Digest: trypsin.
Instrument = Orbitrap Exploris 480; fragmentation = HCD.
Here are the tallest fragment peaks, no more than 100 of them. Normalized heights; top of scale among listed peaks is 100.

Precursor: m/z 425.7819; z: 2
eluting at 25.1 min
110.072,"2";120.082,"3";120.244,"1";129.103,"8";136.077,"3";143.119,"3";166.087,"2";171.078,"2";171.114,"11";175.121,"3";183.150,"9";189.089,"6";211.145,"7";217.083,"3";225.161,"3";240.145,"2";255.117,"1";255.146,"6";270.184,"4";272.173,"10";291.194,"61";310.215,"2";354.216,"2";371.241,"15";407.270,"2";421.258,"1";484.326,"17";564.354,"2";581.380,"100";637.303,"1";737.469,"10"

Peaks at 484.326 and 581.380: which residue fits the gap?
Subtraction gives 97.054, which matches the residue mass of proline (P) (97.053).

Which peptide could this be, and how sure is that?
LGVPLVPR
ID confidence: 99%
Also possible: n/a

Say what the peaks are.
* 175.12 = y1
* 272.17 = y2
* 371.24 = y3
* 484.33 = y4
* 581.38 = y5
* 291.19 = y5++
* 737.47 = y7
* 171.11 = b2
* 270.18 = b3
* 255.15 = y2-NH3
* 354.22 = y3-NH3
* 564.35 = y5-NH3
* 143.12 = a2
* 183.15 = int. PL-CO
* 211.15 = int. PL
* 310.22 = int. VPL
* 407.27 = int. PLVP

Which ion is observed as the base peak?
The peak at m/z 581.380 is the ion y5, which here means the last 5 residues (PLVPR), charge 1+.